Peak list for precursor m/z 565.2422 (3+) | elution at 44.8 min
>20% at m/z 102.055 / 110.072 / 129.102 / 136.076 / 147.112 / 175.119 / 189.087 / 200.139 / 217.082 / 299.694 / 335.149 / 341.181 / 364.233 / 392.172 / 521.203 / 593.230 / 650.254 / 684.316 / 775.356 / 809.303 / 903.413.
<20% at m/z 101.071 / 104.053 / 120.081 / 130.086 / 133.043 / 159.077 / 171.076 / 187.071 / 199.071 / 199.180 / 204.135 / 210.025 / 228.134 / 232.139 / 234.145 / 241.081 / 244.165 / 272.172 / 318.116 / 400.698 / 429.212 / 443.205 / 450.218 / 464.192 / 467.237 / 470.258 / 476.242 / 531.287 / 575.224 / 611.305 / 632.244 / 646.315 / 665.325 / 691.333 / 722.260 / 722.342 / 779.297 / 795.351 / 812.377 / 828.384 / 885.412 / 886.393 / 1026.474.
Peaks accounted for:
m/z 102.055: imm(E)
m/z 110.072: imm(H)
m/z 133.043: imm(C(cam))
m/z 136.076: imm(Y)
m/z 175.119: y1
m/z 199.180: a2
m/z 335.149: y2
m/z 364.233: b3
m/z 443.205: b7 2+
m/z 464.192: y3
m/z 575.224: y4-H2O
m/z 593.230: y4
m/z 665.325: b5
m/z 722.342: b6
m/z 809.303: y6
m/z 885.412: b7
Proposed peptide: IIHED[Carbamidomethyl]GYSEEEC[Carbamidomethyl]R
Estimated probability: 0.30
Other candidates: IIHE[Carbamidomethyl]DGYSEEEC[Carbamidomethyl]R [0.20]; IIH[Carbamidomethyl]EDGYSEEEC[Carbamidomethyl]R [0.15]; something unlisted [0.35]
Same sequence; the site is what is uncertain.
Precursor neutral mass: 1692.705 Da

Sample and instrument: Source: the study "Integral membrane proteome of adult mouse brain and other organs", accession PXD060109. The sample derives from Mus musculus. Sample details: genotype: wild type; material: lung; extract: integral membrane fraction (carbonate-extracted); time: adult. Proteins were digested with trypsin.